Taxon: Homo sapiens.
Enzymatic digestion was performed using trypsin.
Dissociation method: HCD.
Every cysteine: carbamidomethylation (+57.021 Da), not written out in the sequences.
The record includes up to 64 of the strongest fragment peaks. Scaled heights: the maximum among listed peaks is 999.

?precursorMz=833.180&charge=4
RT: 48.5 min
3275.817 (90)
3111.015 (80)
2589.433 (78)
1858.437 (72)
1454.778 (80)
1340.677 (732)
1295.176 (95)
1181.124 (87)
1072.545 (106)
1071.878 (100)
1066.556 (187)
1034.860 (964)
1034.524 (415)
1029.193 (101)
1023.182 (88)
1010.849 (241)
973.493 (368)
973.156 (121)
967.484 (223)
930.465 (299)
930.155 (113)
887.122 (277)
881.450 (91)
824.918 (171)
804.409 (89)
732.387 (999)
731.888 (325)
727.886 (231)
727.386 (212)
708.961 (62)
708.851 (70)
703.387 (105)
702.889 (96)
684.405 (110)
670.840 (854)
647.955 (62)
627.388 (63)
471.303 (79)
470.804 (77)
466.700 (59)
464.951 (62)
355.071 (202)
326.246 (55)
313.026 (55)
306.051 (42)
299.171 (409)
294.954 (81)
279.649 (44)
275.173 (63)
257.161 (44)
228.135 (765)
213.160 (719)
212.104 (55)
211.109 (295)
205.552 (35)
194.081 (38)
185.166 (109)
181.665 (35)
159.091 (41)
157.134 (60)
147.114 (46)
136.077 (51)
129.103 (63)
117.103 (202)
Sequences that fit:
- VQALEEANNDLENKIQDWYDKKGPAAIQK at M+1 - 85%
- none of these - 15%
Mods: none
Calculated mass: 3327.6735 Da
Explained intensity: 40%
Protein's organism: Homo sapiens
Precursor neutral mass: 3328.691 Da (M+1 peak)
Order not shown by the fragments: V1-Q2, A7-L11, E12-D17, W18-D20, P24-I27
Explained peaks:
129.103: y1-H2O
136.077: immonium Y
147.114: y1
159.091: immonium W
211.109: b2-NH3
228.135: b2
257.161: y5-NH3^2
275.173: y2
299.171: b3
470.804: y9^2
471.303: y9^2 13C
627.388: y6
684.405: y7
702.889: y12^2
703.387: y12^2 13C
887.122: y23^3
973.156: y25^3
973.493: y25^3 13C
1010.849: y26^3
1034.524: y27^3
1034.860: y27^3 13C
1066.556: y18^2